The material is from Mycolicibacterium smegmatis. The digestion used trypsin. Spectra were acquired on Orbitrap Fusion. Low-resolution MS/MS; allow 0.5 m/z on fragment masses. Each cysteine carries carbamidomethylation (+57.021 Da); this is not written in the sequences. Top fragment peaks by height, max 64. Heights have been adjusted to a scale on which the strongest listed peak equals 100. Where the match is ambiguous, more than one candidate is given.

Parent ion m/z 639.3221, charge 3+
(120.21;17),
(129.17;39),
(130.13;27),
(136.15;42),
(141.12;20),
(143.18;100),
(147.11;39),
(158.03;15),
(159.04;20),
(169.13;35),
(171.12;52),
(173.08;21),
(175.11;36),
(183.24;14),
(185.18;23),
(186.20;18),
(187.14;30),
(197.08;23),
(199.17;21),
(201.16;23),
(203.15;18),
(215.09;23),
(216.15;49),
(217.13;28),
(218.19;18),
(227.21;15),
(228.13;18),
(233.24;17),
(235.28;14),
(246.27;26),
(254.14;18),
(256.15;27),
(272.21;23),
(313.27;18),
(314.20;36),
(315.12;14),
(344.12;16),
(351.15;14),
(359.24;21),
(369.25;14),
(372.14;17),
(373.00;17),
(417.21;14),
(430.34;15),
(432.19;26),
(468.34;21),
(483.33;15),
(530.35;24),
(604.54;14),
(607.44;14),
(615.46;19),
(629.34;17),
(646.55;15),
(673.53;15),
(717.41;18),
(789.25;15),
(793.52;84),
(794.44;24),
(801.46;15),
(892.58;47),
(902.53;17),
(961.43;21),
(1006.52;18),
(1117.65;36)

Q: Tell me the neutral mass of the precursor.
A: The m/z less the proton mass (1.00728), all multiplied by 3, is 1914.944 Da.

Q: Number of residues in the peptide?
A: 18 residues long.

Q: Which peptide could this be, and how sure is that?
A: ISMVPASIGVCGFEHGVR (very high)

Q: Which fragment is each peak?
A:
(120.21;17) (F immonium),
(129.17;39) (?),
(130.13;27) (?),
(136.15;42) (?),
(141.12;20) (?),
(143.18;100) (?),
(147.11;39) (?),
(158.03;15) (?),
(159.04;20) (?),
(169.13;35) (?),
(171.12;52) (?),
(173.08;21) (a(2)),
(175.11;36) (y(1)),
(183.24;14) (?),
(185.18;23) (?),
(186.20;18) (?),
(187.14;30) (?),
(197.08;23) (?),
(199.17;21) (?),
(201.16;23) (b(2)),
(203.15;18) (?),
(215.09;23) (?),
(216.15;49) (b(4) 2+),
(217.13;28) (?),
(218.19;18) (?),
(227.21;15) (?),
(228.13;18) (?),
(233.24;17) (?),
(235.28;14) (?),
(246.27;26) (?),
(254.14;18) (?),
(256.15;27) (?),
(272.21;23) (?),
(313.27;18) (y(3)-H2O),
(314.20;36) (b(3)-H2O or y(3)-NH3),
(315.12;14) (?),
(344.12;16) (?),
(351.15;14) (?),
(359.24;21) (?),
(369.25;14) (?),
(372.14;17) (?),
(373.00;17) (?),
(417.21;14) (?),
(430.34;15) (?),
(432.19;26) (?),
(468.34;21) (y(4)),
(483.33;15) (?),
(530.35;24) (?),
(604.54;14) (?),
(607.44;14) (?),
(615.46;19) (?),
(629.34;17) (?),
(646.55;15) (?),
(673.53;15) (?),
(717.41;18) (?),
(789.25;15) (?),
(793.52;84) (?),
(794.44;24) (?),
(801.46;15) (y(7)),
(892.58;47) (?),
(902.53;17) (?),
(961.43;21) (y(8)),
(1006.52;18) (?),
(1117.65;36) (y(10))

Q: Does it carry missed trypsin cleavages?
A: No.

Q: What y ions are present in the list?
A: y1, y4, y7, y8 and y10.

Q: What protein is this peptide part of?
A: Phosphoglycerate mutase family protein (MSMEG_1926, A0QTQ4), residues 169 to 186.